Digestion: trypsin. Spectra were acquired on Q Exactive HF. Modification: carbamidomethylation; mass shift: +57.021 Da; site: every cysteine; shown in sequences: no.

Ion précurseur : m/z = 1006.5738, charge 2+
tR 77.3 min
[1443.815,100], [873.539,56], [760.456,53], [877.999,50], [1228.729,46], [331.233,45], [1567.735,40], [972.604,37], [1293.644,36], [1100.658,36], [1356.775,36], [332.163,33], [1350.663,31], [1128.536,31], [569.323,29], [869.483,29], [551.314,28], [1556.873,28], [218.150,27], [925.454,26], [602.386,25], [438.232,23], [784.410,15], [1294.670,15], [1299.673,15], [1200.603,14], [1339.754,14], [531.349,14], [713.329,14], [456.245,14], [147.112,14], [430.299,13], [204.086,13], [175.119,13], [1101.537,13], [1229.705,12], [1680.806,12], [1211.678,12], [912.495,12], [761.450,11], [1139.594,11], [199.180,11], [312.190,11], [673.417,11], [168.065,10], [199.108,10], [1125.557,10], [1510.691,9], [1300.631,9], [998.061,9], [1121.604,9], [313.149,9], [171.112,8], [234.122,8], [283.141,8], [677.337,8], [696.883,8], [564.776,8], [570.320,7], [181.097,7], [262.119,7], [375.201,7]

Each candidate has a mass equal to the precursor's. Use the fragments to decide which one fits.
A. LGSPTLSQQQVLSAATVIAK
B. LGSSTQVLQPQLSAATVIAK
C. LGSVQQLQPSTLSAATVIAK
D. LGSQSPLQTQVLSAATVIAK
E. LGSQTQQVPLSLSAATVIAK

Pick A, LGSPTLSQQQVLSAATVIAK. Series b and y, matched ions: 21 for A, 12 for B, 12 for C, 15 for D and 12 for E.

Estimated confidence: 0.99
Peak assignments: y14 = 1443.815 | y9 = 873.539 | y8 = 760.456 | y17++ = 877.999 | y12 = 1228.729 | y3 = 331.233 | y10 = 972.604 | y11 = 1100.658 | y13 = 1356.775 | b6 = 569.323 | y17-NH3++ = 869.483 | b6-H2O = 551.314 | y15 = 1556.873 | y2 = 218.150 | y6 = 602.386 | b5-H2O = 438.232 | b8 = 784.410 | y13-NH3 = 1339.754 | y5 = 531.349 | b5 = 456.245 | y1 = 147.112 | y4 = 430.299 | y12-NH3 = 1211.678 | b11 = 1139.594 | int PTL = 312.190 | y7 = 673.417 | int PT = 199.108 | p-NH3++ = 998.061 | b11-H2O = 1121.604 | b2 = 171.112 | int PT-H2O = 181.097